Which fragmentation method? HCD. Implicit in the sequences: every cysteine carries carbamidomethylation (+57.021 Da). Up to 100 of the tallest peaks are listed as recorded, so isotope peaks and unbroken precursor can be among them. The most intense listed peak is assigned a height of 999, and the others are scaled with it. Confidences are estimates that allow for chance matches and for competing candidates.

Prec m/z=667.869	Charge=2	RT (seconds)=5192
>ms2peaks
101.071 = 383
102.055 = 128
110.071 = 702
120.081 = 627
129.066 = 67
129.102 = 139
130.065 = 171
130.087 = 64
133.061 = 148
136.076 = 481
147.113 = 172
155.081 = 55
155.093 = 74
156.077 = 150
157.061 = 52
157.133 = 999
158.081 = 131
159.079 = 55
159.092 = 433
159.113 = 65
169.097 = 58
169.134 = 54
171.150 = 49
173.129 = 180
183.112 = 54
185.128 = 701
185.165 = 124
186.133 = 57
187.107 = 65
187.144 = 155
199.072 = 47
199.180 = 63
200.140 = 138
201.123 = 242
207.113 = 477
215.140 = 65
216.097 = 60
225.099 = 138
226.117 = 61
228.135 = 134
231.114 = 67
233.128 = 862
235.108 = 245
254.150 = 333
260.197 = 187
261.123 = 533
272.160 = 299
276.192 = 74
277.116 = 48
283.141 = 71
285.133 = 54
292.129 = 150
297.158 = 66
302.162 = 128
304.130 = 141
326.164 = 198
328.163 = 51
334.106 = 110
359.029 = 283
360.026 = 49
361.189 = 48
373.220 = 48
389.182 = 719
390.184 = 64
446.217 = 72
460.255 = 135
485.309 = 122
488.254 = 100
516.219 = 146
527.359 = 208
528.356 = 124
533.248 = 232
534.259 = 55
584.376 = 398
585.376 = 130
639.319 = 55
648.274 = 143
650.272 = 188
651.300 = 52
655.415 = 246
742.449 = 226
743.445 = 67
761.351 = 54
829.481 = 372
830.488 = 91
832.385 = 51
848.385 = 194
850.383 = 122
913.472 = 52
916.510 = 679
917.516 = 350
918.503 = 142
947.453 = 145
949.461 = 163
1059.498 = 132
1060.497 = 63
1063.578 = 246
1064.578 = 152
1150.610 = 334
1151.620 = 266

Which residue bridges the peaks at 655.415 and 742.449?
Between the peaks lies a gap of 87.034, matching serine (S), for which the residue mass is 87.032.

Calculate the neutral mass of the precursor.
By the relation M = (m/z − 1.00728) × 2, M is 1333.723 Da.

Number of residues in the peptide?
Peptide length = 14 residues.

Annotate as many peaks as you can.
imm F at 120.081, y1-H2O at 129.102, y1-NH3 at 130.087, y1 at 147.113, a2 at 157.133, b2 at 185.128, b2 13C at 186.133, int. SAG at 216.097, int. AGP at 226.117, b3-H2O at 254.150, y2 at 260.197, b3 at 272.160, int. AGPG at 283.141, b5-H2O at 488.254, y5 at 527.359, y6 at 584.376, y6 13C at 585.376, y7 at 655.415, y8 at 742.449, y9 at 829.481, y9 13C at 830.488, y10 at 916.510, y10 13C at 917.516, y11 at 1063.578, y11 13C at 1064.578, y12 at 1150.610, y12 13C at 1151.620

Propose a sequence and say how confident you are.
ALSFSSSAGPGLLK [99%]

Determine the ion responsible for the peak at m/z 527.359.
The peak at m/z 527.359 is the ion y5, which here means the last 5 residues (PGLLK), charge 1+.